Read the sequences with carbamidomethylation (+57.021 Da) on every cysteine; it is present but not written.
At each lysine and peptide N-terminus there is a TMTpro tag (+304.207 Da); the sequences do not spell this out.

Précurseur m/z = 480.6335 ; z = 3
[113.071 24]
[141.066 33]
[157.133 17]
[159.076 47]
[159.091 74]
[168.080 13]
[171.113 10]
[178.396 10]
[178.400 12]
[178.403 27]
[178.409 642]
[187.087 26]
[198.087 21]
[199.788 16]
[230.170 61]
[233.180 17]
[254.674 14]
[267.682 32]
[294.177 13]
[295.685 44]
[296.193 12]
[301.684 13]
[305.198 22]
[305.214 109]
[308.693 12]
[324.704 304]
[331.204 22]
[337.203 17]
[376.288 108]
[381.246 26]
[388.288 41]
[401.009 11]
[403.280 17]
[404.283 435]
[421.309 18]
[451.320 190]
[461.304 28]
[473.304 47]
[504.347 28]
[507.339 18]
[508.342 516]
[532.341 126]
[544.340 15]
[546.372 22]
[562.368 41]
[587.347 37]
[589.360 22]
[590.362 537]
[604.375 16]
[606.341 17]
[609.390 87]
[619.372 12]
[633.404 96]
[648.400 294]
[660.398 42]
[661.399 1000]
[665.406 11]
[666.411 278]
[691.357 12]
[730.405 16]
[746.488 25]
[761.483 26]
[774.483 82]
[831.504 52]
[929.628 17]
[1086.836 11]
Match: VWAIGTGK
How sure: 99%
Modifications: only the fixed ones
Formula: C55[13C]14H112N12[15N]4O16
Precursor mass error: -0.5 ppm
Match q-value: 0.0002
Order not shown by the fragments: none
Marked peaks: 141.07 -> internal GT-H2O; 159.08 -> internal GT; 159.09 -> imm W; 171.11 -> internal IG; 254.67 -> y2++; 296.19 -> y3-H2O++; 305.20 -> y3++; 305.21 -> whole tag; 324.70 -> y4-H2O++; 376.29 -> a1; 381.25 -> y5-H2O++; 404.28 -> b1; 451.32 -> y1; 508.34 -> y2; 562.37 -> a2; 590.36 -> b2; 609.39 -> y3; 633.40 -> a3; 648.40 -> y4-H2O; 661.40 -> b3; 666.41 -> y4; 746.49 -> a4; 761.48 -> y5-H2O; 774.48 -> b4; 831.50 -> b5

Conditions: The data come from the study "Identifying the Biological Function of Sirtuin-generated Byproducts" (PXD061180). organism=Homo sapiens. Sample details: strain: HCT116; material: cell lysate; extract: soluble fraction after 48-58 °C heat gradient; multiplexed treatments: water control, O-acetyl-ADP-ribose, ADP-ribose, nicotinamide, NAD, AMP (1 mM each). Protease: trypsin. Tandem mass spectra were obtained on Orbitrap Fusion Lumos by means of HCD fragmentation.